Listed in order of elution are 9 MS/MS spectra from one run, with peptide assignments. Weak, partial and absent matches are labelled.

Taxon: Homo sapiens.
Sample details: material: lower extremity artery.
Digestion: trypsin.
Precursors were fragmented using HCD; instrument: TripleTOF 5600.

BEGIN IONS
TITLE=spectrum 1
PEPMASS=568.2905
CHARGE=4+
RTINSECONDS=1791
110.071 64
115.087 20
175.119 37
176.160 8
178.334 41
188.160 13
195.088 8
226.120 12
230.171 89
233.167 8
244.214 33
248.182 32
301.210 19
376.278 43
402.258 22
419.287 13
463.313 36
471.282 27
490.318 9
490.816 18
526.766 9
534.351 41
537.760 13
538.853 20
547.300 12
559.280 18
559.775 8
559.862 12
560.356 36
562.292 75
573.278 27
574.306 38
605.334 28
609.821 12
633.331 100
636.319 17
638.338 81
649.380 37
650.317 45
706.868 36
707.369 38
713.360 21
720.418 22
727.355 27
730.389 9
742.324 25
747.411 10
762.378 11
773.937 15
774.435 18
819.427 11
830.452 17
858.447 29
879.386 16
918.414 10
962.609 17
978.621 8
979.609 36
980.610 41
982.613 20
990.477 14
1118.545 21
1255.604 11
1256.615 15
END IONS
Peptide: unidentified
Neutral mass: 2269.133 Da

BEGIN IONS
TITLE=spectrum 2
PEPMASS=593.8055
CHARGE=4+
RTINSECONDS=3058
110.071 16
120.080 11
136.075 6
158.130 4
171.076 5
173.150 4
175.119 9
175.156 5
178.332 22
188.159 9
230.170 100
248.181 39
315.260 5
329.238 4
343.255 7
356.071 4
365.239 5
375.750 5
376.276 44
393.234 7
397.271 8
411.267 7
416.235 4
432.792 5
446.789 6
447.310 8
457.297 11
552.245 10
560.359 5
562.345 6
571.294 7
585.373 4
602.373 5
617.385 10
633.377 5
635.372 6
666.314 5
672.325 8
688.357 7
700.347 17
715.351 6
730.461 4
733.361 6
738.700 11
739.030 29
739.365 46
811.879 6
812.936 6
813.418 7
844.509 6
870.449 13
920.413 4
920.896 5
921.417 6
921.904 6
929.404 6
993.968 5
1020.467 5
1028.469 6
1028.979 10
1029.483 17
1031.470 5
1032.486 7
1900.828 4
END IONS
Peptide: unidentified
Neutral mass: 2371.193 Da

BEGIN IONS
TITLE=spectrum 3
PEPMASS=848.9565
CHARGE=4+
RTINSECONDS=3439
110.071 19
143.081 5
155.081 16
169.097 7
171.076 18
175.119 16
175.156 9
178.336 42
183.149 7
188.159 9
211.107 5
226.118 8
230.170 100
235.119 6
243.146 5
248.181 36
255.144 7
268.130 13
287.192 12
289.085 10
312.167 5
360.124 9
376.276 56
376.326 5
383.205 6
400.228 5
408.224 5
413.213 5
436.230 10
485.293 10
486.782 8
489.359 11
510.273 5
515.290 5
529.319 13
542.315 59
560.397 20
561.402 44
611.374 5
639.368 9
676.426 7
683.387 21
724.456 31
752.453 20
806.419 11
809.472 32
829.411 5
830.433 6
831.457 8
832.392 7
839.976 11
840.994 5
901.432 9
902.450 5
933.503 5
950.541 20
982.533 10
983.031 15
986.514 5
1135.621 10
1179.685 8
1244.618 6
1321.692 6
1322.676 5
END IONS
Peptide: [+229.1629]-GPTGPIGPP[+15.9949]GPAGQP[+15.9949]GDK[+229.1629]GEGGAPGLP[+15.9949]GIAGPR
P(correct): 35%
Neutral mass: 3391.797 Da
Fragment ions:
ion	m/z
cleaved tag	230.170
b4	542.315
b7	809.472
a6	724.456
y7	683.387
b6	752.453
y10	950.541
y1	175.119
y19^2 iso1	983.031
internal GPP[+15.9949]	268.130
b1	287.192
y16^2	839.976
y13	1135.621
y19^2	982.533
b3	485.293
b5	639.368
y16-NH3^2	831.457
internal GPA	226.118
y2-NH3	255.144
y15	1321.692
y4-NH3	383.205
y4	400.228
y3-NH3	312.167
a5	611.374

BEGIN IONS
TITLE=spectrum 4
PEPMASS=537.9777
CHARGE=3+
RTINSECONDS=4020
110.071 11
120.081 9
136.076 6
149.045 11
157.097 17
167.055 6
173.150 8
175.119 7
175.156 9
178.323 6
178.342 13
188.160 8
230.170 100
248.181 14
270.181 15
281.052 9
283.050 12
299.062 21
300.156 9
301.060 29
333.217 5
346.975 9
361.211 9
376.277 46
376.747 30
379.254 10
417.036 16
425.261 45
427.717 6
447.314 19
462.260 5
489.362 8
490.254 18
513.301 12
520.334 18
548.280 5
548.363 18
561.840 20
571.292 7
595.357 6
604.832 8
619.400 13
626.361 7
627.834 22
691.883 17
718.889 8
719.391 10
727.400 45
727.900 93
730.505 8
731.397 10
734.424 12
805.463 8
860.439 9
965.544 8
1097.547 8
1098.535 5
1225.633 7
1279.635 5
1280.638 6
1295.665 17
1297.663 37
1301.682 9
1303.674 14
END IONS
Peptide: [+229.1629]-MELQEIQLK[+229.1629], carrying a sodium ion in place of a proton (+21.982 Da) at an undetermined site
P(correct): 20%
Not ruled out: [+229.1629]-MEIQEIQLK[+229.1629] with a sodium ion in place of a proton (+21.982 Da); the site is not settled, probability 20%
Neutral mass: 1610.911 Da
Fragment ions (first sequence):
ion	m/z
cleaved tag	230.170
y1	376.277
y7^2	561.840
b2	490.254
b4	731.397
b1	361.211
y4	730.505
y2	489.362
y8^2	626.361
a1	333.217
a2	462.260

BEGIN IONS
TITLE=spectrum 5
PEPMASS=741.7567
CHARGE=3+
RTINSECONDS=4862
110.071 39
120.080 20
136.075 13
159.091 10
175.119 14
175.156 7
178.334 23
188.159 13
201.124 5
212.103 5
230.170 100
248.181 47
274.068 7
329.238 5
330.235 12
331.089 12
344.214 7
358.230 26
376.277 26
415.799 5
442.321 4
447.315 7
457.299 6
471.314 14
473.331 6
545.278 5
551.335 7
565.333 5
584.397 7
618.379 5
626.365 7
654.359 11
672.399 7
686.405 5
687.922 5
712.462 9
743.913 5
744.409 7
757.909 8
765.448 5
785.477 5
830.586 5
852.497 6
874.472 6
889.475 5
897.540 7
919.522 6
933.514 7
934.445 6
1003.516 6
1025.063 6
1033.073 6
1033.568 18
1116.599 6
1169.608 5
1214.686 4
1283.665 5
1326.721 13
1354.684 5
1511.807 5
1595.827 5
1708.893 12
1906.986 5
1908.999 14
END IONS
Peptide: [+229.1629]-QLLQANPILESFGNAK[+229.1629] with a sodium ion in place of a proton (+21.982 Da) (unlocalised)
P(correct): 90%
Neutral mass: 2222.248 Da
Fragment ions:
ion	m/z
cleaved tag	230.170
b1	358.230
y1	376.277
immonium F	120.080
b2	471.314
y10	1326.721
a1	330.235
b4	712.462
b6	897.540
y2	447.315
b3	584.397
y15^2	933.514
y8	1116.599
y7	1003.516
y12	1511.807
y4	618.379
y5	765.448

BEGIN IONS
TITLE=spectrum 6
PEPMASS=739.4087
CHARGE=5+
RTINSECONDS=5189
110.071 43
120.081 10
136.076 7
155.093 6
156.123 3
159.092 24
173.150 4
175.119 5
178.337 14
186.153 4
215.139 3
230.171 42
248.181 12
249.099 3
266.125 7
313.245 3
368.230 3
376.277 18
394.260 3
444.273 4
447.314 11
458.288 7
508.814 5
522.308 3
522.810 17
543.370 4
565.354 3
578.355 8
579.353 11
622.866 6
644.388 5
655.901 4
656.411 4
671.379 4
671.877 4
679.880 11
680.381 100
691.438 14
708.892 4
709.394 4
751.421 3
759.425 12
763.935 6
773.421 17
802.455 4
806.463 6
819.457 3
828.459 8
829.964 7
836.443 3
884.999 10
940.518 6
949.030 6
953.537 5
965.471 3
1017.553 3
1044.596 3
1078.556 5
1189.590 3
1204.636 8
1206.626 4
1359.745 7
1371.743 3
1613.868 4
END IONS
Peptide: [+229.1629]-EK[+229.1629]AQELSDWIHQLESEK[+229.1629]FDLMAK[+229.1629] at M+1
P(correct): 98%
Intensity explained: 71%
Bond coverage: 19 of 22
Neutral mass: 3692.007 Da (M+1 peak)
Order taken from the database: E1-A3, S15-E16
Fragment ions:
ion	m/z
b8^2	680.381
immonium H	110.071
cleaved tag	230.171
immonium W	159.092
y1	376.277
b5^2	522.810
b9^2	773.421
y4	691.438
b6^2	579.353
y2	447.314
y11^2	884.999
immonium F	120.081
y10^2	828.459
y3	578.355
b4^2	458.288
b10^2	829.964
internal HQ	266.125
b8	1359.745
y12^2	949.030
b7^2	622.866
y12-NH3^2	940.518
y5	806.463
y9^2	763.935
y6	953.537
b8-H2O^2 iso1	671.877
b8-H2O^2	671.379
y7^2	655.901
y13^2	1017.553
b3^2	394.260
y10-H2O^2	819.457

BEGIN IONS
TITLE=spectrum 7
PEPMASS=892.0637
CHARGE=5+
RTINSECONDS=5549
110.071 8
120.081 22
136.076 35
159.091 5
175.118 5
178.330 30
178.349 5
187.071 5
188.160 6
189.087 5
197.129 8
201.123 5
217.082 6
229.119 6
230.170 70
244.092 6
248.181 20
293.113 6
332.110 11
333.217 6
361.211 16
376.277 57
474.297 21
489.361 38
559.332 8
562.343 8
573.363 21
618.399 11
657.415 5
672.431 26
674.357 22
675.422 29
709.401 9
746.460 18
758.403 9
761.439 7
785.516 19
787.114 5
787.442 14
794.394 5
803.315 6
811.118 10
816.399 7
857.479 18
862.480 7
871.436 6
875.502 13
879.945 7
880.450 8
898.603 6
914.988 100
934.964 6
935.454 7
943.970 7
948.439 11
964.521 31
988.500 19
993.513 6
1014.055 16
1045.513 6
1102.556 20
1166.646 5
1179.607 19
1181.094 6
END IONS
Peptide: [+229.1629]-MLVVLLQGTREEDDVVSEDLVQQDVQDLYEAGELK[+229.1629] with a sodium ion in place of a proton (+21.982 Da); the site is not settled
P(correct): 90%
Neutral mass: 4455.282 Da
Fragment ions:
ion	m/z
b14^2	914.988
cleaved tag	230.170
y1	376.277
y2	489.361
immonium Y	136.076
b15^2	964.521
y4	675.422
b4	672.431
b2	474.297
b3	573.363
b5	785.516
b19^2	1179.607
b13^2	857.479
y5	746.460
b1	361.211
b16^2	1014.055
y6	875.502
y3	618.399
internal SED	332.110
y11^2	758.403
y13^2 iso1	880.450
y14^2	943.970
y14-NH3^2	935.454
y13^2	879.945
b6	898.603
y14-H2O^2	934.964
internal SE	217.082
a1	333.217
internal DL	229.119
internal QD	244.092
internal YE	293.113
y13-NH3^2	871.436
y15^2	993.513
internal GE	187.071
internal DL-CO	201.123
y4-H2O	657.415
internal SE-CO	189.087

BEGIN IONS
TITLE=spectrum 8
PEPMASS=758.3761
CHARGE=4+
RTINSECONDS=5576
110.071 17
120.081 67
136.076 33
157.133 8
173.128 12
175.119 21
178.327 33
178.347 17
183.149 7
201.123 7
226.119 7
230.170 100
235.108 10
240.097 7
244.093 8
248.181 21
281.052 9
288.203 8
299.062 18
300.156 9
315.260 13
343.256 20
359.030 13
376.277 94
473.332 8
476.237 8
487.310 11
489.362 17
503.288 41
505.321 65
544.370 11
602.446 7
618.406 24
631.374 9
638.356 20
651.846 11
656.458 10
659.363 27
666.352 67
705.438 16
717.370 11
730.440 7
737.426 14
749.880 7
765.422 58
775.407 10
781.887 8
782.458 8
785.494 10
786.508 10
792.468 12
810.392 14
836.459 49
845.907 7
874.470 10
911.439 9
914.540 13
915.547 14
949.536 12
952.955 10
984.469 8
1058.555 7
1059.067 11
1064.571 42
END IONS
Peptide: unknown
Neutral mass: 3029.475 Da

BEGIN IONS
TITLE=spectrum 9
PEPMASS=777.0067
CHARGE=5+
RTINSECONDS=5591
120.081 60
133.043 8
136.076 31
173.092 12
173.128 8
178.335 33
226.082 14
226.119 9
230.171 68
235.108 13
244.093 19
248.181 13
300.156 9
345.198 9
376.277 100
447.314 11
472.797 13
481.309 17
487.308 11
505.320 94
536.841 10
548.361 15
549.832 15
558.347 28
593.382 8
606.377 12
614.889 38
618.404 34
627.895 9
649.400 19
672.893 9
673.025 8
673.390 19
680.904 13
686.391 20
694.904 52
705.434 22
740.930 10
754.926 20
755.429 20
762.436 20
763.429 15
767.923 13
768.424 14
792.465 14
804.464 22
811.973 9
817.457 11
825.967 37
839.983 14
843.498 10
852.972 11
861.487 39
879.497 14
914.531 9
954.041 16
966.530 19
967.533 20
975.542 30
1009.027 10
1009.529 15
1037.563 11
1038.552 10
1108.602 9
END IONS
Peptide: DIK[+229.1629]EK[+229.1629]LC[+57.0215]YVALDFEQEMAMAASSSSLEK[+229.1629]
P(correct): 99%
Intensity explained: 51%
Bond coverage: 15 of 27
Neutral mass: 3879.997 Da
Order taken from the database: D1-K5, C7-Y8, L11-D12, F13-M19
Fragment ions:
ion	m/z
y1	376.277
y2	505.320
cleaved tag	230.171
immonium F	120.081
y6-H2O	861.487
y3	618.404
immonium Y	136.076
y4	705.434
b9^2	804.464
y7 iso1	967.533
b8^2 iso1	755.429
b8^2	754.926
y7	966.530
b12^2	954.041
b10^2	839.983
y6	879.497
y5	792.465
y8	1037.563
y2-H2O	487.308
b5^2	536.841
internal ALD	300.156
y9	1108.602
immonium C(cam)	133.043
b6^2	593.382